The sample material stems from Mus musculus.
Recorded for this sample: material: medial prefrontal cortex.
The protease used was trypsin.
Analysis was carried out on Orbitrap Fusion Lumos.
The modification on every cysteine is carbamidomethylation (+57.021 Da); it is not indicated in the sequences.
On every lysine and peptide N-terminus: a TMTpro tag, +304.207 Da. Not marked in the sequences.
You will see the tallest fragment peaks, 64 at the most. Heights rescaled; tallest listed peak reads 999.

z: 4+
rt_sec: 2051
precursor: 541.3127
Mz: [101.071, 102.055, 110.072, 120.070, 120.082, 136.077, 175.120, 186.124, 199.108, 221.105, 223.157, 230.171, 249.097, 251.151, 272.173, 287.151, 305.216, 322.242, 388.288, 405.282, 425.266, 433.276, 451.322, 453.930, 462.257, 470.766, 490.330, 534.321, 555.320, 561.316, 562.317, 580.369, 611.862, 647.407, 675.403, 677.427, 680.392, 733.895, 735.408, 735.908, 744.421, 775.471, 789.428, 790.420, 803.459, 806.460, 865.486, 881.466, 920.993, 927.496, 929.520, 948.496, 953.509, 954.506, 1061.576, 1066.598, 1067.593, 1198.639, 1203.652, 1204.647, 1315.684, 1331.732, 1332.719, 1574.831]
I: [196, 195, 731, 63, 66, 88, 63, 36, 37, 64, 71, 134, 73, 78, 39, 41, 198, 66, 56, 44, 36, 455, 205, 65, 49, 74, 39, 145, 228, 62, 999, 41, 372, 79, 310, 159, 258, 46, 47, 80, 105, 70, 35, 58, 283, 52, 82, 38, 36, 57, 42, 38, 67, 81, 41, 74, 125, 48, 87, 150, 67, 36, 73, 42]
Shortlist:
1) QEIQHLFREPEK (almost certain)
Molecular formula: C85[13C]14H158N22[15N]4O27
Precursor mass error: +3.5 ppm
Matched intensity: 70%
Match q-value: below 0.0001
From protein: Dolichyl-diphosphooligosaccharide--protein glycosyltransferase subunit 2 (Rpn2, Q9DBG6)
Labelled peaks:
451.32	y1
580.37	y2
806.46	y4
555.32	y6^2+
611.86	y7^2+
680.39	y8^2+
453.93	y8^3+
744.42	y9^2+
865.49	y11^2+
433.28	b1
562.32	b2
675.40	b3
803.46	b4
470.77	b5^2+
789.43	y4-NH3
735.91	y9-NH3^2+
405.28	a1
534.32	a2
647.41	a3
775.47	a4
223.16	int HL-CO
251.15	int HL
101.07	imm Q
102.06	imm E
110.07	imm H
120.08	imm F
305.22	whole tag